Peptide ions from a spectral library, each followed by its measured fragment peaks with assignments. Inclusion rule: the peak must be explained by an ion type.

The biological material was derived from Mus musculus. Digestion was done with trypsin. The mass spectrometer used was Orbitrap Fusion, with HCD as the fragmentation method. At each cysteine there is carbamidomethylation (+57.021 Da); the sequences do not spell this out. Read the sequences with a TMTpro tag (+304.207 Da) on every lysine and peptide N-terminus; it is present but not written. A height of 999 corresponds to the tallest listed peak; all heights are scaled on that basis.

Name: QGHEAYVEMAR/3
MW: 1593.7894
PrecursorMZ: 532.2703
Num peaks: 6
110.072 999 imm H
175.119 547 y1
314.182 885 b3^2
506.240 488 y4
768.375 570 y6
839.411 489 y7
Match confidence: 0.99

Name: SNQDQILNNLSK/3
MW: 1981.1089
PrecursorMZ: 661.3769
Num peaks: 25
101.071 87 imm Q
200.139 67 internal-LN-CO
228.134 94 internal-LN
229.093 65 internal-NN
244.093 133 internal-QD
305.215 219 whole tag
342.178 95 internal-LNN
374.237 44 y4-H2O^2
392.248 171 b1
451.321 622 y1
506.291 216 b2
538.354 984 y2
634.350 274 b3
651.437 236 y3
749.377 490 b4
765.482 137 y4
849.441 78 a5
862.500 136 y5-NH3
877.436 999 b5
879.523 234 y5
962.524 66 a6
975.586 62 y6-NH3
990.520 347 b6
992.608 74 y6
1103.606 100 b7
Match confidence: 0.99

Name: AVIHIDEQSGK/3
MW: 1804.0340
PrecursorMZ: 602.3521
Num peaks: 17
110.071 999 imm H
305.216 122 whole tag
363.236 428 b4^2
376.253 124 b1
451.322 278 y1
475.322 361 b2
477.293 279 b6^2
479.264 108 internal-IHID
508.343 215 y2
541.814 155 b7^2
588.406 722 b3
595.375 201 y3
723.432 107 y4
725.464 96 b4
852.472 62 y5
967.502 207 y6
1080.587 77 y7
Match confidence: 0.99

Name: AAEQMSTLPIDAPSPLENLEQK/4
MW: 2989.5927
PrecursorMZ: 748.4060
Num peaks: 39
101.071 58 imm Q
102.055 45 imm E
104.053 293 imm M
167.082 42 internal-PS-H2O
183.149 258 internal-LP-CO
185.092 41 internal-PS
211.144 132 internal-LP
305.215 64 whole tag
326.172 313 internal-PID
340.187 82 internal-PLE
376.253 144 b1
397.209 175 internal-PIDA
447.290 273 b2
451.321 476 y1
454.231 46 internal-PLEN
524.273 40 internal-PSPLE
562.356 92 y2-NH3
567.315 47 internal-PLENL
576.333 353 b3
579.380 366 y2
581.295 49 internal-PIDAPS
637.869 92 y8^2
690.410 72 y3-H2O
704.392 999 b4
708.423 332 y3
729.912 66 y10^2
821.507 105 y4
835.433 165 b5
904.453 93 b6-H2O
922.463 81 b6
928.016 51 y14^2
935.550 120 y5
1005.502 345 b7-H2O
1023.515 132 b7
1064.590 66 y6
1118.586 91 b8-H2O
1136.593 94 b8
1274.730 111 y8
1458.818 76 y10
Match confidence: 0.99

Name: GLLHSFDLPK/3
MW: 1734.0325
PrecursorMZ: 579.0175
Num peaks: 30
110.071 738 imm H
120.081 513 imm F
207.113 61 internal-SF-CO
225.099 81 internal-HS
235.109 35 internal-SF
274.691 104 y2^2
305.215 180 whole tag
350.135 92 internal-SFD
362.237 57 b1
363.236 392 b4^2
397.747 286 b5-H2O^2
406.752 323 b5^2
447.327 83 a2
451.322 482 y1
471.281 74 b6-H2O^2
475.322 497 b2
480.286 40 b6^2
487.195 89 internal-HSFD
528.795 221 b7-H2O^2
537.800 725 b7^2
548.375 999 y2
560.411 104 a3
588.406 962 b3
661.459 166 y3
725.465 94 b4
776.485 96 y4
923.560 53 y5
1010.584 50 y6
1074.591 93 b7
1187.667 31 b8
Match confidence: 0.99